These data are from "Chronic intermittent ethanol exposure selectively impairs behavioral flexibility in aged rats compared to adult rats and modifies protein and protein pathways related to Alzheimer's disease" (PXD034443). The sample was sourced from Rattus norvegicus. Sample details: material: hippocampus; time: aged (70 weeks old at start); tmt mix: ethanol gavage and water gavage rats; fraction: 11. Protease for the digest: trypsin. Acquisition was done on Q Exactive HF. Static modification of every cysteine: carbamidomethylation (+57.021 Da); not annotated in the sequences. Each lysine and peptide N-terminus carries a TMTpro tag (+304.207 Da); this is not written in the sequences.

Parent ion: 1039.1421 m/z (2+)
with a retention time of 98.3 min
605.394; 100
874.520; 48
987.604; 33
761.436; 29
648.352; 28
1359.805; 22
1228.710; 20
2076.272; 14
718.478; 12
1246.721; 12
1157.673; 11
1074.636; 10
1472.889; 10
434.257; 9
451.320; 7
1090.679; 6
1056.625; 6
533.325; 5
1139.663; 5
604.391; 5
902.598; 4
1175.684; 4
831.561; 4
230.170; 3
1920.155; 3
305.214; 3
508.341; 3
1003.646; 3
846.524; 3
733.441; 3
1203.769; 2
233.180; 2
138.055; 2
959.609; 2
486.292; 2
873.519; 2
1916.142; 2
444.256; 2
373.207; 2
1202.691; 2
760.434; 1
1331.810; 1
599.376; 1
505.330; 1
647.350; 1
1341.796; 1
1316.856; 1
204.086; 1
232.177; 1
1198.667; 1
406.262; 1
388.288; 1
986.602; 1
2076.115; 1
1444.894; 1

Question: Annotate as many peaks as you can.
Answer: y1 = 451.32, y2 = 508.34, y3 = 605.39, y4 = 718.48, y5 = 831.56, y6 = 902.60, y7 = 1003.65, y8 = 1090.68, y9 = 1203.77, y10 = 1316.86, b1 = 434.26, b2 = 533.33, b3 = 648.35, b4 = 761.44, b5 = 874.52, b6 = 987.60, b7 = 1074.64, b8 = 1175.68, b9 = 1246.72, b10 = 1359.81, b11 = 1472.89, b7-H2O = 1056.63, b8-H2O = 1157.67, b9-H2O = 1228.71, b10-H2O = 1341.80, a1 = 406.26, a2 = 505.33, a4 = 733.44, a5 = 846.52, a6 = 959.61, a10 = 1331.81, a11 = 1444.89, ISTA internal = 373.21, cleaved tag = 305.21

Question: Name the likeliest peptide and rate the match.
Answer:
- EVDILISTALIPGK: 99%

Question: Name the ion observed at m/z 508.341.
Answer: m/z 508.341 is due to y2, that is, the last 2 residues (GK), charge 1+.

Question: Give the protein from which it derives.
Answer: proton-translocating NAD(P)(+) transhydrogenase (Nnt, A0A8I6A0P0), residues 365 to 378.